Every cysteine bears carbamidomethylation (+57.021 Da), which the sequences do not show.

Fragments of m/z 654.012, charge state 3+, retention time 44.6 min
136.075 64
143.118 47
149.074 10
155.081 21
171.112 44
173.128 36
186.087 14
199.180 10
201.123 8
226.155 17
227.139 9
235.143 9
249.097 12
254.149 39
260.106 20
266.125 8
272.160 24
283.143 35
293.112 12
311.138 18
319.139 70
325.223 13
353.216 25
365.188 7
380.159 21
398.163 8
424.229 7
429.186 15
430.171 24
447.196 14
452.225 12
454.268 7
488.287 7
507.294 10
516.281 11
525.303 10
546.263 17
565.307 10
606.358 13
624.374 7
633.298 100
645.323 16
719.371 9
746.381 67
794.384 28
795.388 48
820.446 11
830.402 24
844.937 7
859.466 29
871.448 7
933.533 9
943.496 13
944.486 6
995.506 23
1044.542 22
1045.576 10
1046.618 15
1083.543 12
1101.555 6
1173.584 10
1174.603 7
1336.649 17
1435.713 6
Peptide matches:
1. GLTPGVVYEGQLISVQHY: very strong, 99%
Mods: none | Calculated mass: 1959.0102 Da | Bonds covered: 12 of 17 | Observed mass: 1959.014 Da | Residues whose order the peaks leave open: G1-L2, P4-V6, G10-Q11, H17-Y18
Fragment assignments:
* 136.075 = imm. Y
* 143.118 = a2
* 155.081 = internal PG
* 171.112 = b2
* 173.128 = internal IS-28
* 186.087 = internal GQ
* 201.123 = internal IS
* 254.149 = b3-18
* 266.125 = internal QH
* 272.160 = b3
* 293.112 = internal YE
* 319.139 = y2
* 353.216 = internal PGVV
* 429.186 = y3-18
* 430.171 = y3-17
* 447.196 = y3
* 452.225 = internal SVQH
* 507.294 = b6-18
* 516.281 = internal PGVVY
* 525.303 = b6
* 546.263 = y4
* 606.358 = b7-18
* 624.374 = b7
* 633.298 = y5
* 645.323 = internal PGVVYE
* 746.381 = y6
* 844.937 = y15(2+)
* 859.466 = y7
* 943.496 = y17-17(2+)
* 1044.542 = y9
* 1083.543 = b11-18
* 1101.555 = b11
* 1173.584 = y10
* 1336.649 = y11
* 1435.713 = y12

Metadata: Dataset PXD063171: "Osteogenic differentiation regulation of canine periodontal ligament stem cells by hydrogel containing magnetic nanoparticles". Sample organism: Canis lupus lupus. Sample conditions: material: periodontal ligament stem cells. Proteolysis was carried out with trypsin. MS/MS acquired on Q Exactive.